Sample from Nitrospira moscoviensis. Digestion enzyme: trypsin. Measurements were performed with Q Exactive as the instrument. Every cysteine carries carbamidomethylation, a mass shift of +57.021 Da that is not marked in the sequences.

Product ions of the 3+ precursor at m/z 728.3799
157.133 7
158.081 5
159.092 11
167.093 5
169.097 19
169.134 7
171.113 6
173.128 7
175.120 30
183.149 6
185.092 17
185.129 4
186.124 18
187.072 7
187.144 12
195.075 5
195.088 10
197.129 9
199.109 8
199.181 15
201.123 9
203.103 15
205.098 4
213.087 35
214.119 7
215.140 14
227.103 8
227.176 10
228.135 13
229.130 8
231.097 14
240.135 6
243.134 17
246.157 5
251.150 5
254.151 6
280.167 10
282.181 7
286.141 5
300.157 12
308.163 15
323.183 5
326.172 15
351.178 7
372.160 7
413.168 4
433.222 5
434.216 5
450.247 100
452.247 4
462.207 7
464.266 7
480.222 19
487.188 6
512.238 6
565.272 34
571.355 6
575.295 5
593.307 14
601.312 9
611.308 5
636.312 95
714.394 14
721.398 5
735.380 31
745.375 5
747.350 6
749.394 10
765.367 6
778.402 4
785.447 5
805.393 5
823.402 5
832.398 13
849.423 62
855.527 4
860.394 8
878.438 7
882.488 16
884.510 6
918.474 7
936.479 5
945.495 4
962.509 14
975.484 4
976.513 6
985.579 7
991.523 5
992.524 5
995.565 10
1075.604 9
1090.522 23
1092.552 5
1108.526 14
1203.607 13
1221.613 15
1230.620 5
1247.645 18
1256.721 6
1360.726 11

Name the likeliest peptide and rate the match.
ETLEGVGHLGDLINVADGFAR
Confidence: 0.99

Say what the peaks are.
internal-GH-CO: 167.093
internal-LG: 171.113
y1: 175.120
internal-NV-CO: 186.124
internal-EG: 187.072
internal-TL-CO: 187.144
internal-GH: 195.088
internal-TL-H2O: 197.129
internal-LI-CO: 199.181
a2: 203.103
internal-GF: 205.098
b2-H2O: 213.087
internal-NV: 214.119
internal-TL: 215.140
internal-LI: 227.176
internal-IN: 228.135
y2-NH3: 229.130
b2: 231.097
internal-LE: 243.134
y2: 246.157
internal-HL: 251.150
internal-EGV: 286.141
internal-LEG: 300.157
b3-H2O: 326.172
internal-GVGH: 351.178
y4-NH3: 433.222
y4: 450.247
b5-H2O: 512.238
y5: 565.272
b12 2+: 611.308
y6: 636.312
y7: 735.380
y14 2+: 749.394
b8-H2O: 805.393
b8: 823.402
y8-NH3: 832.398
y8: 849.423
b9-H2O: 918.474
b9: 936.479
y9: 962.509
b10-H2O: 975.484
y10: 1075.604
b11-H2O: 1090.522
b11: 1108.526
b12-H2O: 1203.607
b12: 1221.613
y12-NH3: 1230.620
y12: 1247.645
y13: 1360.726

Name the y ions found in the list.
y1, y2, y4, y5, y6, y7, y8, y9, y10, y12, y13 and y14.

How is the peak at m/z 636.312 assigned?
m/z 636.312 corresponds to y6, i.e. the last 6 residues (ADGFAR), charge 1+.

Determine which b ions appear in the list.
b2, b8, b9, b11 and b12.

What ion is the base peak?
The ion y4 gives the peak at m/z 450.247; it corresponds to the last 4 residues (GFAR), charge 1+.